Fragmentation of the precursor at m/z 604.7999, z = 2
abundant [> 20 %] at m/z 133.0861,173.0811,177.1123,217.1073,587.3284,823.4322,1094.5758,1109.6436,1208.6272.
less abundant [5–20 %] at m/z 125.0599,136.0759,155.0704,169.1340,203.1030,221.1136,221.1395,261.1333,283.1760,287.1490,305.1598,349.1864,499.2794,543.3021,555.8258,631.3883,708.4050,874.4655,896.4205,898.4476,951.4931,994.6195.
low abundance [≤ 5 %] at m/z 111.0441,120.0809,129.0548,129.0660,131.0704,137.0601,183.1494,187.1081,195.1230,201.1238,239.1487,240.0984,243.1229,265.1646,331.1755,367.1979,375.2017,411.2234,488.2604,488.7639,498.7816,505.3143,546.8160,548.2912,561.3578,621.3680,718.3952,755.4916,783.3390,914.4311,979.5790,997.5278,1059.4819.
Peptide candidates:
#1 EQQDSGRLYL (prob. 0.90)
Mods: none
Chemical formula: C51H81N15O19
Cleavages seen: 5 of 9
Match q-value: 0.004
Source protein: Cell cycle and apoptosis regulator protein 2 (CCAR2, Q8N163)
Protein positions: 820-829
Species: Homo sapiens
Residues whose order the peaks leave open: E1-Q2, G6-L8, Y9-L10
Ions assigned: 136.0759: imm. Y, 240.0984: b2-H2O, 621.3680: y5, 708.4050: y6, 783.3390: b7-H2O, 823.4322: y7, 896.4205: b8-H2O, 914.4311: b8, 951.4931: y8, 1059.4819: b9-H2O

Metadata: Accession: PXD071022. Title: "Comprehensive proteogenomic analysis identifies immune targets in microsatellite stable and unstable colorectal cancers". organism=Homo sapiens. Sample conditions: material: primary tumor tissue (colon); clinical group: colorectal adenocarcinoma; extract: HLA class I peptides (W6/32 immunoprecipitation). The workflow contained no protease digestion step. Analysis was carried out on Orbitrap Ascend.